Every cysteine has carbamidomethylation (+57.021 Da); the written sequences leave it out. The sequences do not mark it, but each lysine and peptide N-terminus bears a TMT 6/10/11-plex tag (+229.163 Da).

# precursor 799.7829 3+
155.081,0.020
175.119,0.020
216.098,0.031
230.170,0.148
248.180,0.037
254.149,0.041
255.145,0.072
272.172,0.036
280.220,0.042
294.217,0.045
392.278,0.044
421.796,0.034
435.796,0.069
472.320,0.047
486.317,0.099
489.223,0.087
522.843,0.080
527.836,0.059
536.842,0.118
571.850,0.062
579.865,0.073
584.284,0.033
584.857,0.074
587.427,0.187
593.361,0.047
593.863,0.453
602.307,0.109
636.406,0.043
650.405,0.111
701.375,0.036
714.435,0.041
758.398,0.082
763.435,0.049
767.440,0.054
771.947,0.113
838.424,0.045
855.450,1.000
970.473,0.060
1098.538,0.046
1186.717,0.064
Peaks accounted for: y1 +R (175.119) | y2 +P (272.172) | y4 +GC (489.223) | y5 +L (602.307) | y6 +V (701.375) | y7 +G (758.398) | y8 +P (855.450) | y9 +D (970.473) | y10 +Q (1098.538) | b1 +K (587.427) | b1^2 (294.217) | b3^2 +PV (392.278) | b4^2 +S (435.796) | b5^2 +T (486.317) | b6^2 +T (536.842) | b7 +N (1186.717) | b7^2 (593.863) | b8^2 +L (650.405) | b9^2 +Q (714.435) | b10^2 +D (771.947) | y2-NH3 (255.145) | y8-NH3 (838.424) | b6-H2O^2 (527.836) | b7-H2O^2 (584.857) | b10-NH3^2 (763.435) | internal PG (155.081) | internal TN (216.098) | internal PGV (254.149) | internal PGVLGC (584.284) | tag ion (230.170)
ID: KPVSTTNLQDPGVLGCPR [0.99]
Mods: only the fixed ones; Elemental formula: C98[13C]8H179N27[15N]2O31S; Calculated mass: 2396.3252 Da; Bonds covered: 15 of 17; Protein's organism: Homo sapiens

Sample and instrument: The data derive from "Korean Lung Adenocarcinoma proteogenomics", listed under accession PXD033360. The sample originates from Homo sapiens. Experimental condition: material: lung tissue; clinical group: never-smoker lung adenocarcinoma without EGFR or ALK alteration; extract: tryptic peptides, high-pH reversed-phase fraction, global proteome; fraction: 15. The sample was digested using trypsin. MS/MS on Q Exactive, fragmentation by HCD.